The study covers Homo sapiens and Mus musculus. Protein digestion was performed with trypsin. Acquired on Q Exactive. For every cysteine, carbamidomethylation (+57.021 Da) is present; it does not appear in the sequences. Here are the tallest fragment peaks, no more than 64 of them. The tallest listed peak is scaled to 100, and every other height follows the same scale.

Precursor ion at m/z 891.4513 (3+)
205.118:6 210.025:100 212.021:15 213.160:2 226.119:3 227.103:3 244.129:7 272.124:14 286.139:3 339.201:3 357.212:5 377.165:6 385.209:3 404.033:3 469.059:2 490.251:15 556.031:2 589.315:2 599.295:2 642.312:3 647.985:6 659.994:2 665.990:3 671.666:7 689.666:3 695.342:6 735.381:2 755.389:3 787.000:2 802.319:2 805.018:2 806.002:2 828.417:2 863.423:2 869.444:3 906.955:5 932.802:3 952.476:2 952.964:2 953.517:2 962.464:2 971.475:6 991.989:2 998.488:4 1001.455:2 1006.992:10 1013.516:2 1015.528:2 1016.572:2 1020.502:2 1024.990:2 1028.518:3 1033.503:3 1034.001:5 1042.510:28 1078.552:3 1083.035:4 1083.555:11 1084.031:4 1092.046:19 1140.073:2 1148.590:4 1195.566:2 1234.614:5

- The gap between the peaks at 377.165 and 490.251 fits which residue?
  The observed gap, 113.086, agrees with the residue mass of leucine or isoleucine (L/I), 113.084.

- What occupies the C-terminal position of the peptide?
  Serine, i.e. S.

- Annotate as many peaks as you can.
  205.118 y2; 377.165 y4; 490.251 y5; 589.315 y6; 642.312 b6; 755.389 b7; 869.444 b8; 1083.555 b10; 735.381 b13²⁺; 906.955 b16²⁺; 971.475 b17²⁺; 1006.992 b18²⁺; 1042.510 b19²⁺; 1092.046 b20²⁺; 1148.590 b21²⁺; 1234.614 b23²⁺; 244.129 y3-H2O; 952.476 b9-H2O; 962.464 b17-H2O²⁺; 998.488 b18-NH3²⁺; 1033.503 b19-H2O²⁺; 1034.001 b19-NH3²⁺; 1083.035 b20-H2O²⁺; 1140.073 b21-NH3²⁺; 213.160 internal VL; 272.124 internal EAA; 286.139 internal LN[Deamidated]G; 385.209 internal VLN[Deamidated]G

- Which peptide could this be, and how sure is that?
  1. TPGEEKINTLKEENTQEAAVLN[Deamidated]GVS - 98%

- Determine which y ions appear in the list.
  y2, y4, y5 and y6.

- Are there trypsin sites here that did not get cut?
  2 altogether: after K6 and K11.

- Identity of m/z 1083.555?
  m/z 1083.555: b10, the first 10 residues (TPGEEKINTL), charge 1+.